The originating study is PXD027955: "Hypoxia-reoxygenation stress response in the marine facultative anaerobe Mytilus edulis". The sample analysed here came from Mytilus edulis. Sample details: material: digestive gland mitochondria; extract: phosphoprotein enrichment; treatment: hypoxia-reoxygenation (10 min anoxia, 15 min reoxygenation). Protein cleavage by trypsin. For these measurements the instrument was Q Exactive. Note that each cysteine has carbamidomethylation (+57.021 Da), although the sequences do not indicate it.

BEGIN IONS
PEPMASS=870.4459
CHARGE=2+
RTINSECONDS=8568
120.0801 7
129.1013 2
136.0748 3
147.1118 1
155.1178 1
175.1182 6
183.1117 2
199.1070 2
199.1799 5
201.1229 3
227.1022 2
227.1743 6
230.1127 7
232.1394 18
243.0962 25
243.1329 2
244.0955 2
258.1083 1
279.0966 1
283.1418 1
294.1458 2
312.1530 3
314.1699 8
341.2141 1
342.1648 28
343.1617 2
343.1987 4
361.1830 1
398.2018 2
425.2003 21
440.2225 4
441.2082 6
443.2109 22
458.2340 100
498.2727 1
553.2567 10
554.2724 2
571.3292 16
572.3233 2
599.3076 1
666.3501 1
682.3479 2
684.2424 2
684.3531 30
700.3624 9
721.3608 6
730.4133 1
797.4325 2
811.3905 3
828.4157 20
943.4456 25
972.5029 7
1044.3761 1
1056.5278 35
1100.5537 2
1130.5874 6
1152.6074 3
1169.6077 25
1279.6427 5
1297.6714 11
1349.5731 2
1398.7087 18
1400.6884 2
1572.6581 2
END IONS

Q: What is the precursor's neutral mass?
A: 1738.877 Da, found by subtracting 1.00728 from the m/z and multiplying the difference by 2.

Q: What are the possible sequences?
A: (+42.01)-AEVTQLLDQEIPEGR [99%]

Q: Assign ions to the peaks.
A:
| m/z | ion |
|---|---|
| 458.2340 | y4 |
| 1056.5278 | y9 |
| 684.3531 | b6 |
| 342.1648 | b3 |
| 1169.6077 | y10 |
| 243.0962 | b2 |
| 943.4456 | y8 |
| 443.2109 | b4 |
| 425.2003 | b4-H2O |
| 828.4157 | y7 |
| 1398.7087 | y12 |
| 232.1394 | y2 |
| 1297.6714 | y11 |
| 553.2567 | b5-H2O |
| 700.3624 | y6 |
| 314.1699 | a3 |
| 230.1127 | TQ internal |
| 441.2082 | y4-NH3 |
| 175.1182 | y1 |
| 227.1743 | LL internal |
| 199.1799 | LL-CO internal |
| 440.2225 | y4-H2O |
| 343.1987 | TQL internal |
| 811.3905 | y7-NH3 |
| 201.1229 | VT internal |
| 243.1329 | EI internal |
| 797.4325 | b7 |
| 227.1022 | PE internal |
| 183.1117 | VT-H2O internal |
| 199.1070 | PE-CO internal |
| 682.3479 | y6-H2O |
| 666.3501 | b6-H2O |
| 258.1083 | QE internal |
| 361.1830 | y3 |

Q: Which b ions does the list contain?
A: b2, b3, b4, b6 and b7.